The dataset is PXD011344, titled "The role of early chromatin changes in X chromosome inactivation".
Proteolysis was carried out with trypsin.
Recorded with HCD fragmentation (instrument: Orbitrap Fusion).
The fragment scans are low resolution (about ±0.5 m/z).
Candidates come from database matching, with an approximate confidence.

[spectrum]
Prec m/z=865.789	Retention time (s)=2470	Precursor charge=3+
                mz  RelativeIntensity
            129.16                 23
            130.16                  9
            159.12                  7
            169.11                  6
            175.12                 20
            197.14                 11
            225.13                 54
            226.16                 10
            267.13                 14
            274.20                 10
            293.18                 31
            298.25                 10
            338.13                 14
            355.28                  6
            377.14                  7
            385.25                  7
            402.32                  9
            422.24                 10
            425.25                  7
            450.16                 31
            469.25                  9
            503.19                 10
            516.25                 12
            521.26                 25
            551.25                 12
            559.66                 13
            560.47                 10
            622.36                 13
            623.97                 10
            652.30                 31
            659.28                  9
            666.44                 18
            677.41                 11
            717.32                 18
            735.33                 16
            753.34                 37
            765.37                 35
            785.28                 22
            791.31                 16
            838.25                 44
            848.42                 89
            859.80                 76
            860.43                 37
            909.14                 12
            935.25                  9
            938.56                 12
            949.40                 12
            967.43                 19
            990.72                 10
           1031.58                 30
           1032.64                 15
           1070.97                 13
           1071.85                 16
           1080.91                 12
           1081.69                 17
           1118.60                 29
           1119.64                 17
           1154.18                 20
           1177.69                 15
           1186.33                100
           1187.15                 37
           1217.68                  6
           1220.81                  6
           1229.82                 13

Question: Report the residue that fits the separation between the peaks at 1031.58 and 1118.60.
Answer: The distance between the peaks is 87.02, which fits the residue mass of serine (S), 87.03.

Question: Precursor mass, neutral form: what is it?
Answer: Neutral mass: 2594.345 Da; formula: (m/z − 1.00728) × 3.

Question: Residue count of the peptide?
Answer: 24 residues long.

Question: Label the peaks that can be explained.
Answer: 175.12 y1; 197.14 a2; 225.13 b2; 402.32 y6^2; 425.25 y3; 623.97 b13-H2O^2; 666.44 y5; 717.32 y12^2; 791.31 y22^3; 848.42 b9-H2O; 859.80 precursor-H2O^3; 909.14 y16^2; 949.40 b10-H2O; 967.43 b10; 1031.58 y8; 1032.64 y8+i; 1118.60 y9; 1119.64 y9+i; 1186.33 y22^2; 1217.68 y10; 1220.81 y23-H2O^2; 1229.82 y23^2

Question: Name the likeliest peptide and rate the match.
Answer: HSPLSSGISTPVTNVSPMHLQHIR
How sure: 98%

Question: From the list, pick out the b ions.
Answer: b2 and b10.